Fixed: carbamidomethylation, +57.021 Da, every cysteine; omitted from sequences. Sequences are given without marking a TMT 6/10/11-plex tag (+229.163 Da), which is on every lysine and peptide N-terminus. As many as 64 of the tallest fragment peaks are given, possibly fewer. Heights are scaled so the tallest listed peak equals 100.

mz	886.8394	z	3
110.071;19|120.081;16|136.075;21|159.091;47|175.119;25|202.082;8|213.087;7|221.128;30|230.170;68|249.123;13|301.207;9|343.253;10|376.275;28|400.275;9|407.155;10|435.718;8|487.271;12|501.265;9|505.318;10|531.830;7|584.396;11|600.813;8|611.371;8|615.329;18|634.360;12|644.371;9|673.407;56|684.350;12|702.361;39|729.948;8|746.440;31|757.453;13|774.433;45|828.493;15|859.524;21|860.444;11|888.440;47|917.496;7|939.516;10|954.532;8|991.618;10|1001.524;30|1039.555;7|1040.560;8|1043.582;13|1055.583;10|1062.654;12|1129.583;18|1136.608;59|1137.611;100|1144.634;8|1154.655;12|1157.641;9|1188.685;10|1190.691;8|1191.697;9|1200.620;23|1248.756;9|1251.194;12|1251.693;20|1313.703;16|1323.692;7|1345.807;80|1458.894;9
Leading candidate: AGEQSWIQALPSVAKEEK, probability 99%
Molecular formula: C111[13C]12H199N26[15N]3O35; Monoisotopic mass: 2657.4997 Da; Error: -1.3 ppm; Intensity explained: 47%; Bond coverage: 15 of 17; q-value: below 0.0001; Protein: D-glutamate cyclase, mitochondrial (Dglucy, Q8BH86); Protein's organism: Mus musculus; Measured neutral mass: 2657.496 Da; Stretches of unproven order: G2-E3, S12-V13
Matched peaks: 159.09 = imm W; 230.17 = cleaved tag; 301.21 = b1; 376.28 = y1; 487.27 = b3; 505.32 = y2; 531.83 = y5^2; 615.33 = b4; 634.36 = y3; 673.41 = y8^2; 684.35 = b5-18; 702.36 = b5; 729.95 = y9^2; 860.44 = a6; 888.44 = b6; 991.62 = y4; 1001.52 = b7; 1062.65 = y5; 1129.58 = b8; 1200.62 = b9; 1248.76 = y7; 1313.70 = b10; 1345.81 = y8; 1458.89 = y9

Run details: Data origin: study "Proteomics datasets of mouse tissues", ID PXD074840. In terms of species, the sample is from Mus musculus. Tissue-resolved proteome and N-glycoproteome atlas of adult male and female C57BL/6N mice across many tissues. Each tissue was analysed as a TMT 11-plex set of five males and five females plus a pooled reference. Sample conditions: strain: C57BL/6N; sex: male and female mixed in TMT set. Digestion enzyme: trypsin. Fragmentation was carried out by HCD, with Orbitrap Exploris 240 as the instrument.